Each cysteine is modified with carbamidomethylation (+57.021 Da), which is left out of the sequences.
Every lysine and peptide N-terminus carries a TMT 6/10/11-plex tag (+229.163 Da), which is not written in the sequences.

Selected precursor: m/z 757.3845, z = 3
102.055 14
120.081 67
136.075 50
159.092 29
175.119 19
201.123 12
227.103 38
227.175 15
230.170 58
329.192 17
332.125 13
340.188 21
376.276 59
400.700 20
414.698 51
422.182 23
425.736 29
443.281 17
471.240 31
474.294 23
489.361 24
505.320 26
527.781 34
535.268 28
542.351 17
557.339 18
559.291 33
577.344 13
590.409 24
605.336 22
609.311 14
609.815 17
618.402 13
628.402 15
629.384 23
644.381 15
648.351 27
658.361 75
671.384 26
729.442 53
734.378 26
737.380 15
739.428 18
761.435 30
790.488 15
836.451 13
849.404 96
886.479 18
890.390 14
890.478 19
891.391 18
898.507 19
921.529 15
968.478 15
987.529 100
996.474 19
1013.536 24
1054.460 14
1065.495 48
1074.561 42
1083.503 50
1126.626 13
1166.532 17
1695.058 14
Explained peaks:
175.119: y1
422.182: y3
535.268: y4
648.351: y5
761.435: y6
890.478: y7
987.529: y8
1074.561: y9
474.294: b2
605.336: b3
734.378: b4
849.404: b5
996.474: b6
1083.503: b7
1065.495: b7-18
577.344: a3
968.478: a6
340.188: int(PEI)
102.055: E immonium
120.081: F immonium
230.170: whole tag
Putative peptide: MLMEDFSLSPEIILSCR
Assignment confidence: confident, 99%
Formula: C96[13C]4H165N22[15N]O30S3
Share of listed intensity explained: 42%
Cleavages seen: 14 of 16
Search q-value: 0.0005
Protein: Golgi apparatus protein 1 (GLG1, A0ABI7W0W0)
Position in protein: 430-446
Observed mass: 2269.132 Da

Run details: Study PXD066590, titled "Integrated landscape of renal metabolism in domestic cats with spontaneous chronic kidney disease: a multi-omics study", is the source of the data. The sample was sourced from Felis catus. Sample details: material: kidney medulla. The proteins were cleaved with trypsin. The instrument used was Orbitrap Fusion Lumos.